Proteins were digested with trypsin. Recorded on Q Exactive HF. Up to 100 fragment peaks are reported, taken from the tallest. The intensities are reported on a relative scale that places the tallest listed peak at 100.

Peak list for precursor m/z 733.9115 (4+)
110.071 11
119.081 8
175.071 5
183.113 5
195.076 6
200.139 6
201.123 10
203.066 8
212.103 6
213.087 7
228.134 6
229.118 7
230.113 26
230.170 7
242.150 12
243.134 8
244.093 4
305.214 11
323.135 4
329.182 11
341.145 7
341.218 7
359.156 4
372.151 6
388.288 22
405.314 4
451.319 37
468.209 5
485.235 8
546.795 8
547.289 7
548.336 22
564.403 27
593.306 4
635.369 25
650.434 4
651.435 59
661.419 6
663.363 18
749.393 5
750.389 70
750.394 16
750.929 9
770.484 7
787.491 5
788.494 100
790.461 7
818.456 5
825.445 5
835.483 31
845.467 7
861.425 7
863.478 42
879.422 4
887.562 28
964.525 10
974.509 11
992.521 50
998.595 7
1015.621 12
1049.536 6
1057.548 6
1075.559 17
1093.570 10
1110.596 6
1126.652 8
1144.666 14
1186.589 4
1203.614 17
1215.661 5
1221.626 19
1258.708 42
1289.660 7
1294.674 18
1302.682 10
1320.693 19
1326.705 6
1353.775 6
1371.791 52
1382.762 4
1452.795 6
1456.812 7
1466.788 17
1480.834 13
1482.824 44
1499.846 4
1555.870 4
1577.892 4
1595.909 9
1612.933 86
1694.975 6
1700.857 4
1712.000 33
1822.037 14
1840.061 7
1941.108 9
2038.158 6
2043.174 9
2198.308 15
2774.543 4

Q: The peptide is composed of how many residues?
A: It contains 20 residues.

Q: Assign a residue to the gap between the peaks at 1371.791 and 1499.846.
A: Subtraction gives 128.055, which matches the residue mass of glutamine (Q) (128.059).

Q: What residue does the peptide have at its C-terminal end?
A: Lysine, i.e. K.

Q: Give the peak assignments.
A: imm H = 110.071; a2 = 175.071; int SL-H2O = 183.113; int QV-CO = 200.139; int SL = 201.123; b2 = 203.066; int TQ-H2O = 212.103; int QV = 228.134; int DL = 229.118; int TQ = 230.113; int IQ = 242.150; int LE = 243.134; int NE = 244.093; tag ion = 305.214; int TQV = 329.182; int ETQ-H2O = 341.145; int QVI = 341.218; int ETQ = 359.156; int NEQ = 372.151; y1 = 451.319; int QLNE = 485.235; b7^2 = 547.289; int DK[+304.2071] = 548.336; y2 = 564.403; b3 = 635.369; y3 = 651.435; int K[+304.2071]DL = 661.419; int DK[+304.2071]D = 663.363; b4 = 750.394; y4-H2O = 770.484; y4 = 788.494; int K[+304.2071]DLE = 790.461; a5 = 835.483; b5-H2O = 845.467; b5 = 863.478; y5 = 887.562; a6 = 964.525; b6-H2O = 974.509; b6 = 992.521; y6-NH3 = 998.595; y6 = 1015.621; b7-H2O = 1075.559; b7 = 1093.570; y7-H2O = 1126.652; y7 = 1144.666; b8-H2O = 1203.614; b8 = 1221.626; y8 = 1258.708; b9-H2O = 1302.682; b9 = 1320.693; y9-H2O = 1353.775; y9 = 1371.791; y10-NH3 = 1482.824; y10 = 1499.846; y11-NH3 = 1595.909; y11 = 1612.933; y12-NH3 = 1694.975; y12 = 1712.000; y13-H2O = 1822.037; y13 = 1840.061; y14 = 1941.108

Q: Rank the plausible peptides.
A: {"SDK[+304.2071]DLETQVIQLNEQVHSLK[+304.2071]": "99%"}

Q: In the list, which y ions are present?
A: y1, y2, y3, y4, y5, y6, y7, y8, y9, y10, y11, y12, y13 and y14.